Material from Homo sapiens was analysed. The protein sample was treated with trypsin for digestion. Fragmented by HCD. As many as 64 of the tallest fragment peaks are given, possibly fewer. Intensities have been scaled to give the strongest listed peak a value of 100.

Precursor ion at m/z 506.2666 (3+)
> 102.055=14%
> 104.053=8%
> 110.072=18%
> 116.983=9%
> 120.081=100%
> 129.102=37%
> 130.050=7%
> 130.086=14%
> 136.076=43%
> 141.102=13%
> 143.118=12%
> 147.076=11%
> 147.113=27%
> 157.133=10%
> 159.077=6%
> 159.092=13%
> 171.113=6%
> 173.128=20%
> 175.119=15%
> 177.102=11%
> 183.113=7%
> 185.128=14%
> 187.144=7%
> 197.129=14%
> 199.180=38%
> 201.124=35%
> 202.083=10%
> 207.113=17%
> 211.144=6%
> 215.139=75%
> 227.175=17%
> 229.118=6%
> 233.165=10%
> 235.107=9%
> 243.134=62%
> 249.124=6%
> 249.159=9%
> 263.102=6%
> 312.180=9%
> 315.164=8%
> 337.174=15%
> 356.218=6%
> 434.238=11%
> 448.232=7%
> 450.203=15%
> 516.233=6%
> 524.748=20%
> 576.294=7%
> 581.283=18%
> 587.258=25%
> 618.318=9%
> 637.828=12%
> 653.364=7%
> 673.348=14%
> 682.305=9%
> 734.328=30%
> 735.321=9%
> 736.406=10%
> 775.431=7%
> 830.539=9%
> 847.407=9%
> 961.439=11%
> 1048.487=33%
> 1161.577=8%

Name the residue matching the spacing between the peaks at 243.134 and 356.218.
The step is 113.084; leucine or isoleucine (L/I) has residue mass 113.084 and matches it.

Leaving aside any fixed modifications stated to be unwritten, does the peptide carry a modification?
Yes, report deamidation on Q2.

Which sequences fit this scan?
LQ[Deamidated]LLSNLFHGMDK
Confidence: high

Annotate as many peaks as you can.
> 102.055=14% [none]
> 104.053=8% [imm. M]
> 110.072=18% [imm. H]
> 116.983=9% [none]
> 120.081=100% [imm. F]
> 129.102=37% [y1-H2O]
> 130.050=7% [none]
> 130.086=14% [y1-NH3]
> 136.076=43% [none]
> 141.102=13% [none]
> 143.118=12% [none]
> 147.076=11% [none]
> 147.113=27% [y1]
> 157.133=10% [none]
> 159.077=6% [none]
> 159.092=13% [none]
> 171.113=6% [none]
> 173.128=20% [internal-LS-CO]
> 175.119=15% [none]
> 177.102=11% [none]
> 183.113=7% [internal-LS-H2O]
> 185.128=14% [none]
> 187.144=7% [none]
> 197.129=14% [none]
> 199.180=38% [internal-LL-CO]
> 201.124=35% [internal-LS]
> 202.083=10% [internal-SN]
> 207.113=17% [none]
> 211.144=6% [none]
> 215.139=75% [a2]
> 227.175=17% [internal-LL]
> 229.118=6% [none]
> 233.165=10% [none]
> 235.107=9% [none]
> 243.134=62% [b2]
> 249.124=6% [none]
> 249.159=9% [none]
> 263.102=6% [none]
> 312.180=9% [none]
> 315.164=8% [internal-LSN]
> 337.174=15% [none]
> 356.218=6% [b3]
> 434.238=11% [none]
> 448.232=7% [none]
> 450.203=15% [y4]
> 516.233=6% [y9-NH3^2]
> 524.748=20% [y9^2]
> 576.294=7% [none]
> 581.283=18% [y10^2]
> 587.258=25% [y5]
> 618.318=9% [none]
> 637.828=12% [y11^2]
> 653.364=7% [none]
> 673.348=14% [none]
> 682.305=9% [none]
> 734.328=30% [y6]
> 735.321=9% [none]
> 736.406=10% [none]
> 775.431=7% [none]
> 830.539=9% [none]
> 847.407=9% [y7]
> 961.439=11% [y8]
> 1048.487=33% [y9]
> 1161.577=8% [y10]

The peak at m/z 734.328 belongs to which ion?
What appears at m/z 734.328 is y6, namely the last 6 residues (FHGMDK), charge 1+.

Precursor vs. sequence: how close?
The calculated m/z comes out at 506.2658, for an error of +1.6 ppm.